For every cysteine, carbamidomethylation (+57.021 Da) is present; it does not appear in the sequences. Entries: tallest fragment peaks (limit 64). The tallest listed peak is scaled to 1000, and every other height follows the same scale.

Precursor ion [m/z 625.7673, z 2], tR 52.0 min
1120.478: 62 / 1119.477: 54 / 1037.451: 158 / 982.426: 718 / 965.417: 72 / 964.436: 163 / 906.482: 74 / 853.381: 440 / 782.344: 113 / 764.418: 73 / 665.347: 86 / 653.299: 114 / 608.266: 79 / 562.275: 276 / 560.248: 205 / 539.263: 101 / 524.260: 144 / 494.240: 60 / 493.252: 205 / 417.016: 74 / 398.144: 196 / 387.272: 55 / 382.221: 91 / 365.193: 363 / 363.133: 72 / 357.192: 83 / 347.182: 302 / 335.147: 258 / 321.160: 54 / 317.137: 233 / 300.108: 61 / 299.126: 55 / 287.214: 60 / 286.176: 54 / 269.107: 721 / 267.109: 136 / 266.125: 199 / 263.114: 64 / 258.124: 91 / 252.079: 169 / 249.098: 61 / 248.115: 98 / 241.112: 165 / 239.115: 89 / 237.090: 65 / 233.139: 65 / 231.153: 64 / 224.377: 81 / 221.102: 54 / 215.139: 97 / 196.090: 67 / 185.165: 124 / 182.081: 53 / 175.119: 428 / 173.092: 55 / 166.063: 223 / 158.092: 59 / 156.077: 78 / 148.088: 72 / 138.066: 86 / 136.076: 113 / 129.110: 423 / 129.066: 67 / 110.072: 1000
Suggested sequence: MHEAEEWYR
Certainty: 99%
PTMs: none
Precursor error: +1.2 ppm
Matched intensity: 47%
Bond coverage: 7 of 8
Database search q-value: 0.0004
Protein's organism: Homo sapiens
Neutral mass: 1249.520 Da
Peptide ends: one end was not made by the enzyme
Matched peaks:
110.07	imm H
136.08	imm Y
158.09	y1-NH3
175.12	y1
239.12	int. HE-CO
241.11	a2
249.10	int. HE-H2O
267.11	int. HE
269.11	b2
321.16	y2-NH3
398.14	b3
524.26	y3
560.25	y8²⁺
653.30	y4
782.34	y5
853.38	y6
982.43	y7
1119.48	y8
1120.48	y8+i

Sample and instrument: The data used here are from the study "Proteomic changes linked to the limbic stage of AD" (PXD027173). The sample is from Homo sapiens. Cryostat sections lysed in SDS/DTT, alkylated, ethanol precipitated; lysines chemically acetylated with NAS-d3 for global/acetylome, or Fe(III)-IMAC phosphopeptide enrichment; tryptic digestion; nanoLC C18 on Q Exactive HF-X, top20 or top15 DDA. The sample: material: brain tissue, entorhinal cortex; clinical group: Alzheimer's disease (Braak stage III-IV); extract: NAS-d3 chemical acetylation, unenriched peptides (global proteome and acetylome). Protein digestion was performed with trypsin. Fragment ions were generated by HCD.